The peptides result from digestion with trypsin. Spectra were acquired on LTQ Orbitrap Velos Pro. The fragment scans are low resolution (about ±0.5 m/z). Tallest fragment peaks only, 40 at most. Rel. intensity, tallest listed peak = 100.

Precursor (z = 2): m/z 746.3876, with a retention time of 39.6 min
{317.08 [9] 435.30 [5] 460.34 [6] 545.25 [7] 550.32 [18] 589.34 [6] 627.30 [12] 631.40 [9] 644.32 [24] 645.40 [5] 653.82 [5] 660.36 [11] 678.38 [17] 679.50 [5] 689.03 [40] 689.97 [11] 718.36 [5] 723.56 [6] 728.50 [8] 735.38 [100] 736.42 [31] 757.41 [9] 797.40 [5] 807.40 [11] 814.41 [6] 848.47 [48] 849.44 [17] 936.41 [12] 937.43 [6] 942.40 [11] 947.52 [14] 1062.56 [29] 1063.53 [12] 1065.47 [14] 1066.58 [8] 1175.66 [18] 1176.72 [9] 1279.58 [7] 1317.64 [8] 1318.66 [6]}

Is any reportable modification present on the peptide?
No, none.

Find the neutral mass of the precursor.
M = (m/z − 1.00728) × 2 = 1490.761 Da.

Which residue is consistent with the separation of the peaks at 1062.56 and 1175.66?
With a residue mass of 113.08, leucine or isoleucine (L/I) matches the gap of 113.10.

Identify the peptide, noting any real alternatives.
{"NAMLDVLGQDFIR": "99%"}

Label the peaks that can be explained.
435.30 is y3 +FIR, 550.32 is y4 +D, 678.38 is y5 +Q, 735.38 is y6 +G, 848.47 is y7 +L, 947.52 is y8 +V, 1062.56 is y9 +D, 1175.66 is y10 +L, 653.82 is y11++ +M, 689.03 is y12++ +A, 317.08 is b3 +NAM, 545.25 is b5 +LD, 644.32 is b6 +V, 757.41 is b7 +L, 814.41 is b8 +G, 942.40 is b9 +Q, 1317.64 is b12 +DFI, 660.36 is y5-H2O, 718.36 is y6-NH3, 627.30 is b6-NH3, 797.40 is b8-NH3, 645.40 is b6 M+1, 679.50 is y5 M+1, 736.42 is y6 M+1, 849.44 is y7 M+1, 1063.53 is y9 M+1, 1176.72 is y10 M+1, 1318.66 is b12 M+1

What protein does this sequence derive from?
Oligopeptide transport system permease protein OppB (oppB, P9WFZ7), residues 213 to 225.

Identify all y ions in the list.
y3, y4, y5, y6, y7, y8, y9, y10, y11 and y12.